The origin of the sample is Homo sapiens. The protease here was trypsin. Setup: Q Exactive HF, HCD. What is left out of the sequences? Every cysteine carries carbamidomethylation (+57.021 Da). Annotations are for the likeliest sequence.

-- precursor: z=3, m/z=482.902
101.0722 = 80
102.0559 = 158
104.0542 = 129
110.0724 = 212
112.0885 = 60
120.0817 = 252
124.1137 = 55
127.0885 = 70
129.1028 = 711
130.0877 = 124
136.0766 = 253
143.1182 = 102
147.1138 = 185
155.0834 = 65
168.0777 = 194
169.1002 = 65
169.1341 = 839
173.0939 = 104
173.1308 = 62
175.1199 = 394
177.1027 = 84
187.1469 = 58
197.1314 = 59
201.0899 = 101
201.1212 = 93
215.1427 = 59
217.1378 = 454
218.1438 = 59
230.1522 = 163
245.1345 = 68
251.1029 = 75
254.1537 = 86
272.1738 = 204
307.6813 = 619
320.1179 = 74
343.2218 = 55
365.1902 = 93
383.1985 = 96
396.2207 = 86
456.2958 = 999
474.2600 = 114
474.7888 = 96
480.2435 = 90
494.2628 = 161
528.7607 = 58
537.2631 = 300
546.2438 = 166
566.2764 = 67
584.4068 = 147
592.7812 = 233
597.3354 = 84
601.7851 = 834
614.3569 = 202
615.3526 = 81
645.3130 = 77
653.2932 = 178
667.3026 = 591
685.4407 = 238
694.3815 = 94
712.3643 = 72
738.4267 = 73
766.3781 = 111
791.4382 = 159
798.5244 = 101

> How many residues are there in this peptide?
The peptide is 11 residues long.

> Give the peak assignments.
mz,ion
102.0559,E immonium
104.0542,M immonium
112.0885,R-NH3 immonium
175.1199,y1
217.1378,a2
218.1438,a2+i
245.1345,b2
272.1738,y2
307.6813,y4^2
480.2435,y7^2
537.2631,y8^2
592.7812,y9-H2O^2
597.3354,y4-NH3
601.7851,y9^2
614.3569,y4
667.3026,y10^2

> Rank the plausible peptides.
1. LMENTEDWRPR	very strong, 99%

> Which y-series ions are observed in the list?
y1, y2, y4, y7, y8, y9 and y10.

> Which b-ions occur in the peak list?
b2.